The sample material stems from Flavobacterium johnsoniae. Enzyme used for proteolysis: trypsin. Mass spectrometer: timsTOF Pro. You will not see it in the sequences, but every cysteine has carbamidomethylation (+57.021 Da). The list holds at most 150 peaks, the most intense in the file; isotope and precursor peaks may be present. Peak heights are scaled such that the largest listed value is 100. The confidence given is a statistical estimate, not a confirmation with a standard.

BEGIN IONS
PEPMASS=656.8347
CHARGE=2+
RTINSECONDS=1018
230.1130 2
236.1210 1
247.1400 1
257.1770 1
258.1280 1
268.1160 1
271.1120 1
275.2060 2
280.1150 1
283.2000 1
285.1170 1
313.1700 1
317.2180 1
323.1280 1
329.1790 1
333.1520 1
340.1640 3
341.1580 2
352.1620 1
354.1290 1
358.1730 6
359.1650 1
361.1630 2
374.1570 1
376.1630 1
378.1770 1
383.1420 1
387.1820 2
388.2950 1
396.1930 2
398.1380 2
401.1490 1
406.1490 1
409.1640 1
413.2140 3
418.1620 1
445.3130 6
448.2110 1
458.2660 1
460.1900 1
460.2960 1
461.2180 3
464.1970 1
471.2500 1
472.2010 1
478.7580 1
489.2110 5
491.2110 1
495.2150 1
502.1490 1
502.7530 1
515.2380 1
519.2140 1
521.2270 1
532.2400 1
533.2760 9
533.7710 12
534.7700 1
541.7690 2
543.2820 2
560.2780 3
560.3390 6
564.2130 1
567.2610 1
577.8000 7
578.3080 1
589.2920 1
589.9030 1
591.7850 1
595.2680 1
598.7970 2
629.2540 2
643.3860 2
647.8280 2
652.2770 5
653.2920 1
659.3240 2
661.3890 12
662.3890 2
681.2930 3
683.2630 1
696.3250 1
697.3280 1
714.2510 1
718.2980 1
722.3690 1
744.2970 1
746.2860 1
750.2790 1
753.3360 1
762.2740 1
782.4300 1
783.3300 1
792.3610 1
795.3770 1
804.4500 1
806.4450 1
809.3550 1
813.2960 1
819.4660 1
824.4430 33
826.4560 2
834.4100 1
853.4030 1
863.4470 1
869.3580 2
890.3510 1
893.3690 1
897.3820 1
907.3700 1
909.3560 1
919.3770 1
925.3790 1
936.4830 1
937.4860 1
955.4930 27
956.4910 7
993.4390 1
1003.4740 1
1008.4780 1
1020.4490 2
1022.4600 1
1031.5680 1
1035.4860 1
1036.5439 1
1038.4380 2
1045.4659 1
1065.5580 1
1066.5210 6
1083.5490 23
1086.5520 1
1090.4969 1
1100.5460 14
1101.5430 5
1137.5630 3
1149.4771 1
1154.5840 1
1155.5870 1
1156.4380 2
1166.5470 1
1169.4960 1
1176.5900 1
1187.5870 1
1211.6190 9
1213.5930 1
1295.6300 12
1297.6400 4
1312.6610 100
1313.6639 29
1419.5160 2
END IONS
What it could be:
  TGAQMYTDGIKK - 99%
Formula: C56H93N15O19S | Theoretical neutral mass: 1311.6493 Da | Bonds covered: 11 of 11 | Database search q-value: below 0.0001 | Order taken from the database: none
Explained peaks: 275.2060 -> y2, 388.2950 -> y3, 445.3130 -> y4, 560.3390 -> y5, 661.3890 -> y6, 824.4430 -> y7, 955.4930 -> y8, 1083.5490 -> y9, 1154.5840 -> y10, 577.8000 -> y10++, 1211.6190 -> y11, 230.1130 -> b3, 358.1730 -> b4, 489.2110 -> b5, 652.2770 -> b6, 753.3360 -> b7, 925.3790 -> b9, 1038.4380 -> b10, 1166.5470 -> b11, 643.3860 -> y6-H2O, 806.4450 -> y7-H2O, 1066.5210 -> y9-NH3, 533.2760 -> y9-H2O++, 533.7710 -> y9-NH3++, 1137.5630 -> y10-NH3, 340.1640 -> b4-H2O, 907.3700 -> b9-H2O, 1020.4490 -> b10-H2O, 461.2180 -> a5, 897.3820 -> a9, 647.8280 -> precursor-H2O++, 1312.6610 -> precursor, 662.3890 -> y6 iso1, 956.4910 -> y8 iso1, 1155.5870 -> y10 iso1, 1313.6639 -> precursor iso1